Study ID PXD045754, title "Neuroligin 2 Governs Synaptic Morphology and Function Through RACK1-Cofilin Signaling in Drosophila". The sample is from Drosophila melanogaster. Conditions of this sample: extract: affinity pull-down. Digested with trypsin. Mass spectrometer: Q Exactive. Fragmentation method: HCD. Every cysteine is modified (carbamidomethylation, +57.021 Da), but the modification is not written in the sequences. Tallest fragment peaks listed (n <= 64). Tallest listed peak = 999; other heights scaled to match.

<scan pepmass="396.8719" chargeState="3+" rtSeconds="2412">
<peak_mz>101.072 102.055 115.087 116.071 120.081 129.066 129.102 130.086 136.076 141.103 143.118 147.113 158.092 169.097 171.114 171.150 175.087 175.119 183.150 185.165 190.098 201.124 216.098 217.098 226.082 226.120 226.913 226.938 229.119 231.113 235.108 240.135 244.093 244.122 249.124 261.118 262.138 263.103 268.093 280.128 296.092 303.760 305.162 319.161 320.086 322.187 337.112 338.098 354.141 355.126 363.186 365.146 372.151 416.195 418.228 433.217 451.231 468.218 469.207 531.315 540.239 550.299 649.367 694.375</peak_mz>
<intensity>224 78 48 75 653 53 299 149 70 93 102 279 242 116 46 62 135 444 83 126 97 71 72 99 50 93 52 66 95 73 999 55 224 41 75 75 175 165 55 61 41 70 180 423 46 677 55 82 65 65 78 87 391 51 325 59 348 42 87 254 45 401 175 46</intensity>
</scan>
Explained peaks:
m/z 175.12: y1
m/z 322.19: y2
m/z 451.23: y3
m/z 226.12: y3^2+
m/z 550.30: y4
m/z 649.37: y5
m/z 244.09: b2
m/z 372.15: b3
m/z 469.21: b4
m/z 540.24: b5
m/z 158.09: y1-NH3
m/z 305.16: y2-NH3
m/z 433.22: y3-H2O
m/z 226.08: b2-H2O
m/z 354.14: b3-H2O
m/z 355.13: b3-NH3
m/z 216.10: a2
m/z 141.10: internal PA-CO
m/z 143.12: internal AV-CO
m/z 169.10: internal PA
m/z 171.11: internal AV
m/z 201.12: internal VE-CO
m/z 229.12: internal VE
m/z 101.07: imm Q
m/z 102.06: imm E
m/z 120.08: imm F
Proposed peptide: NEQPAVVEFR (confidence 99%)
Chemical formula: C52H81N15O17 | Precursor error: +0.3 ppm | Matched intensity: 50% | Protein: Large ribosomal subunit protein eL13 (RpL13, P41126) | Residues: 158-167 | Species: Drosophila melanogaster | Measured neutral mass: 1187.594 Da | Residues the ladder does not order: N1-E2